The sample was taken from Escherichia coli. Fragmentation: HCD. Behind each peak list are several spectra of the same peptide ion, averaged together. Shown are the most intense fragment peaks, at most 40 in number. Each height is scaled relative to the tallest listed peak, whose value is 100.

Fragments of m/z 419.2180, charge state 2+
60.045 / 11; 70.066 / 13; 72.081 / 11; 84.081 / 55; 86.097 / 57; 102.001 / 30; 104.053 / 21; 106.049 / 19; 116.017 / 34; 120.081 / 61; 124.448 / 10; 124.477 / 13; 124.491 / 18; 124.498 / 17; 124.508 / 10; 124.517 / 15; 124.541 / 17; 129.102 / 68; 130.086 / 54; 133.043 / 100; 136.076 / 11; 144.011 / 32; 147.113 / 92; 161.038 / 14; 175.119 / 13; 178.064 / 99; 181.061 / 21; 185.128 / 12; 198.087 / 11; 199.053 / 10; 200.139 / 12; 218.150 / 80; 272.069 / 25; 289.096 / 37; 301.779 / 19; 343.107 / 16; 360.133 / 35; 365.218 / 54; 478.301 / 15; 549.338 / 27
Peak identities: 84.081 [imm(K-NH3)], 86.097 [imm(L/I)], 120.081 [imm(F)], 129.102 [y1-H2O], 130.086 [y1-NH3], 133.043 [a1], 147.113 [y1], 185.128 [AL internal], 200.139 [y2-H2O], 218.150 [y2], 272.069 [b2-NH3], 289.096 [b2], 343.107 [b3-NH3], 360.133 [b3], 365.218 [y3], 478.301 [y4], 549.338 [y5]
Proposed sequence: C(cam)QALFAK (very high)
Modifications: carbamidomethylation on C1; Elemental formula: C37H60N10O10S; Monoisotopic mass: 836.4215 Da; Backbone bonds with an ion: 5 of 6